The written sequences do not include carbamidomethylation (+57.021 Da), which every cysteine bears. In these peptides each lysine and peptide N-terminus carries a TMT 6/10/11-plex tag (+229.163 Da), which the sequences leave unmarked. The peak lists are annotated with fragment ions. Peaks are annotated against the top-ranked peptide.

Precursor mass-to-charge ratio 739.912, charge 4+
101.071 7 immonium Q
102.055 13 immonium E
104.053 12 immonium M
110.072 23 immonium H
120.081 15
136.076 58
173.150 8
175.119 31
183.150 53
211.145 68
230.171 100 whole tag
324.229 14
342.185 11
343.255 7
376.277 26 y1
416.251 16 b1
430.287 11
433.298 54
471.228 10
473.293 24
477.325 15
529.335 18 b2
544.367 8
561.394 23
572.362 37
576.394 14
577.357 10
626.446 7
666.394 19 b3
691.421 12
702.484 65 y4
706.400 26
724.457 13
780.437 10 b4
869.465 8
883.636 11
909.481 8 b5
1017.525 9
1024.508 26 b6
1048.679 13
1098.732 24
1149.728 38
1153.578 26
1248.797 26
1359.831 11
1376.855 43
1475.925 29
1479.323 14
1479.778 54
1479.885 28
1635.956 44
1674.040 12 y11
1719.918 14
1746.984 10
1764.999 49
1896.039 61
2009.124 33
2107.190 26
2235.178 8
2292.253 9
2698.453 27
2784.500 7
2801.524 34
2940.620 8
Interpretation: WLHNEDQMAVEKLSDGIRK
Conf.: 99%
Modified residues: only the fixed ones | Formula: C122[13C]12H217N32[15N]3O37S | Calculated mass: 2955.6209 Da | Bond coverage: 9 of 18 | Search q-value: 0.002 | Species: Homo sapiens | Neutral mass: 2955.619 Da | Order not shown by the fragments: Q7-M8, A9-D15, G16-R18

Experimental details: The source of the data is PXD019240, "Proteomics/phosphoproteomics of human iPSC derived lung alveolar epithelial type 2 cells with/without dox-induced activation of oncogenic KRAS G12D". The sample is from Homo sapiens. Sample details: strain: iPSC line with NKX2-1 GFP and SFTPC tdTomato reporters; material: iPSC-derived alveolar epithelial type 2 cells; genotype: doxycycline-inducible KRAS G12D in AAVS1; extract: whole proteome; tmt mix: doxycycline vs vehicle. Proteolytic enzyme: trypsin. The spectra were recorded on Q Exactive HF-X. The peak lists were processed by MaxQuant, which moves fragments of known charge to their 1+ m/z.